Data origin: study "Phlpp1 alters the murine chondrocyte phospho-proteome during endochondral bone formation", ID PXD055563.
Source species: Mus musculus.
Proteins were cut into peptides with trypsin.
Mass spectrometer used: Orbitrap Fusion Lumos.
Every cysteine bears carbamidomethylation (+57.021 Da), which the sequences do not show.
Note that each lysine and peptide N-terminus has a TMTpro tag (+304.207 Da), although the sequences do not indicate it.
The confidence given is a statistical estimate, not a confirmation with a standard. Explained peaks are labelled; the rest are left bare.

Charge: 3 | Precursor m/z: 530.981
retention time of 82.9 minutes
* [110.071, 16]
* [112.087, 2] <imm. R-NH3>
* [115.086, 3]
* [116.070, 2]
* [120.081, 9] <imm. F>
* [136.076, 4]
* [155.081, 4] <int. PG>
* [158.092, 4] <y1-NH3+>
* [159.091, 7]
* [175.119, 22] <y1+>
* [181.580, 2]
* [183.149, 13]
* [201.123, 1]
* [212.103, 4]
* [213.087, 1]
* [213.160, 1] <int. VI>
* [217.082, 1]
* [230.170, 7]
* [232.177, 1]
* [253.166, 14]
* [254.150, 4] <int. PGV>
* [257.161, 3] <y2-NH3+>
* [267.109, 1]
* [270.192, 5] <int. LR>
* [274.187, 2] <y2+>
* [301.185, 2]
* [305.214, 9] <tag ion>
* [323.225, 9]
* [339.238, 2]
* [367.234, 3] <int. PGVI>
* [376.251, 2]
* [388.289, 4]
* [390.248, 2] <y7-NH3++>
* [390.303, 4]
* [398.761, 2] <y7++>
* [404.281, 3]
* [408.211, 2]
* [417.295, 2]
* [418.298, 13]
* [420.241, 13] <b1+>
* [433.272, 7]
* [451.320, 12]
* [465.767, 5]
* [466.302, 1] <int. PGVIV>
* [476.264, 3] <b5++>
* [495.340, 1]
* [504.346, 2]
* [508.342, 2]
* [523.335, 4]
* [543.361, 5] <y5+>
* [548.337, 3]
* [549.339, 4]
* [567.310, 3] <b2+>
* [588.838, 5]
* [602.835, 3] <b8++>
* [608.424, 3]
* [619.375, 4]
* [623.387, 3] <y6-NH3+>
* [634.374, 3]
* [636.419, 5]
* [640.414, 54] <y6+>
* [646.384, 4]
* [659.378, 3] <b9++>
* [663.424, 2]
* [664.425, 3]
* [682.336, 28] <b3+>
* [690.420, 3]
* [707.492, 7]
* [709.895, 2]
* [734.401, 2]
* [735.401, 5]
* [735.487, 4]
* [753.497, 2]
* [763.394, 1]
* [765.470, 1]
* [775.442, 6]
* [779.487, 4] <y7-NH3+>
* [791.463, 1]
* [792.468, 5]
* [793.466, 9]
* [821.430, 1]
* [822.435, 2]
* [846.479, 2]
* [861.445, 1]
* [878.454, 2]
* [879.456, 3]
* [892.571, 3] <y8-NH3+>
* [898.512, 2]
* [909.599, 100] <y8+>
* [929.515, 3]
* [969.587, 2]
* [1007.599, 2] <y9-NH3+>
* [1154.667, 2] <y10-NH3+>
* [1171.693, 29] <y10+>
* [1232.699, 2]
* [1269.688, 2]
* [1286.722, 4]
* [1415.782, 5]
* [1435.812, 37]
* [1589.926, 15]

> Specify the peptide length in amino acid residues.
Its length is 11 residues.

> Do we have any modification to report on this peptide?
Yes, this peptide carries deamidation on N1.

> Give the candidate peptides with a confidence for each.
N[Deamidated]FDLRPGVIVR
Chance of being right: 0.99

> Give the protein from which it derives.
S-adenosylmethionine synthase isoform type-1 (Mat1a, Q91X83), residues 353 to 363 (not unique: other genes encoding it, 1).